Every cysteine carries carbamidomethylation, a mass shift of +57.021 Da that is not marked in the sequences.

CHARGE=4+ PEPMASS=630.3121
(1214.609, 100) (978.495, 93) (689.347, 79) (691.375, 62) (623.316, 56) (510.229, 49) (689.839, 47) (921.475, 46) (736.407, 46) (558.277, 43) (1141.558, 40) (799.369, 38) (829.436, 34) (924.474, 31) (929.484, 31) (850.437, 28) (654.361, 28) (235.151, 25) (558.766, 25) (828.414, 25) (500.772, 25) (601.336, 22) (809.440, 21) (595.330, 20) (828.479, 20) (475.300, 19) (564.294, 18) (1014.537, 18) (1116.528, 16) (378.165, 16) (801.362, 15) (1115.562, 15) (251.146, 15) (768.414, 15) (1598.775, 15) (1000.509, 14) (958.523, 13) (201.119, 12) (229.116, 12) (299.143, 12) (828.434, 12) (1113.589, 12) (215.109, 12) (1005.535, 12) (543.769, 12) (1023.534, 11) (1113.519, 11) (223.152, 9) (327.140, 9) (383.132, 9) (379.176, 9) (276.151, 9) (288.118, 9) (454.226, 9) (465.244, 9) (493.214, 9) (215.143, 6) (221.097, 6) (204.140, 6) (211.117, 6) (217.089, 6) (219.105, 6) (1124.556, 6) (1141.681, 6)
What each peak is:
y4 475.300
y6 +SE 691.375
y7 +H 828.434
y8 +T 929.484
y8²⁺ 465.244
y9 +A 1000.509
y9²⁺ 500.772
y10 +D 1115.562
y10²⁺ 558.277
y11 +V 1214.609
y12²⁺ +Y 689.347
y14²⁺ +GY 799.369
b5 510.229
b6 +I 623.316
b7 +I 736.407
b9 +GG 850.437
b10 +A 921.475
b11 +G 978.495
b12 +Y 1141.558
int DAT 288.118
int YVD 378.165
Proposed sequence: DTGVHIIGGAGYYVDATHSEATRK, secure, 99%
Intensity explained: 56%
Cleavages seen: 14 of 23
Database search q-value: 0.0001
Measured neutral mass: 2517.219 Da
Order not fixed by the main ion series: D1-H5, S19-E20, A21-K24

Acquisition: The sample comes from Oncorhynchus mykiss. Posterior intestinal mucosa scraped, pooled from 3 fish, lysed in urea/thiourea/CHAPS buffer, FASP digestion with trypsin/Lys-C, iRT peptides spiked; microflow C18 LC on TripleTOF 5600+, information-dependent acquisition (Top-40) for library, SWATH for quantification. Experimental condition: material: posterior intestinal mucosa; treatment: mock exposure (sterile tryptic soya broth); time: 3 days post exposure; extract: FASP tryptic digest. Enzymatic digestion was performed using trypsin. Note that the instrument was TripleTOF 5600.